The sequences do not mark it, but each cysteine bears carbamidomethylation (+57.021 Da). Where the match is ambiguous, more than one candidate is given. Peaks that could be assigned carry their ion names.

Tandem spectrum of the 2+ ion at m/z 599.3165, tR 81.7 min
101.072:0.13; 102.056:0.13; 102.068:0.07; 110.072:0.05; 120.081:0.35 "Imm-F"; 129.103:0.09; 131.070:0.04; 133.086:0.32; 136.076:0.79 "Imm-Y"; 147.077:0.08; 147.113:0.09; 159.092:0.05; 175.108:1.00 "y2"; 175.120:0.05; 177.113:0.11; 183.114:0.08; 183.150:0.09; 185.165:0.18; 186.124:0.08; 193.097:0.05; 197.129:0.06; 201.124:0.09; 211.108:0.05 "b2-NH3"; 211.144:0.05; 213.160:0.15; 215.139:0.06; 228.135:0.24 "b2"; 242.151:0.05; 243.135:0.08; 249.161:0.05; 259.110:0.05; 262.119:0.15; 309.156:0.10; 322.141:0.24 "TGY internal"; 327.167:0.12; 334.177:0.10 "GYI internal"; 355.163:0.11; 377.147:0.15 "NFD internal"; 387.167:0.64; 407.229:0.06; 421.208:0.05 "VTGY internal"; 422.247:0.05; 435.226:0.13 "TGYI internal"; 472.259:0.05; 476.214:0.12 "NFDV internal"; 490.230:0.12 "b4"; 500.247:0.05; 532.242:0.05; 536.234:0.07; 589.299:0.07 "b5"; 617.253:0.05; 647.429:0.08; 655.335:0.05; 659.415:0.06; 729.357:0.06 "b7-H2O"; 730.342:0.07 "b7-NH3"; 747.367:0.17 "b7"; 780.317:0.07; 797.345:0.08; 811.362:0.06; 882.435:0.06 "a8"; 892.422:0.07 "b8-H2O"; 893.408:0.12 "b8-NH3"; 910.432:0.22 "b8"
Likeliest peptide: INFDVTGYIVG
Probability correct: 0.99
Other candidates: none close
Mods: none; Elemental formula: C56H84N12O17; Explained intensity: 50%; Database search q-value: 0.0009; Measured neutral mass: 1196.618 Da; Order not shown by the fragments: I1-N2, F3-D4, T6-G7, V10-G11

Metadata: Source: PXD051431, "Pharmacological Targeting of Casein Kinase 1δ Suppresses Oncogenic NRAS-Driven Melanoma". Source organism: Homo sapiens. Sample details: strain: SK-MEL-103; material: cells; treatment: bait: FLAG-S-NRAS Q61R; extract: tandem affinity purification (anti-FLAG then S-protein). The proteins underwent trypsin digestion. Which instrument and fragmentation? Q Exactive and HCD.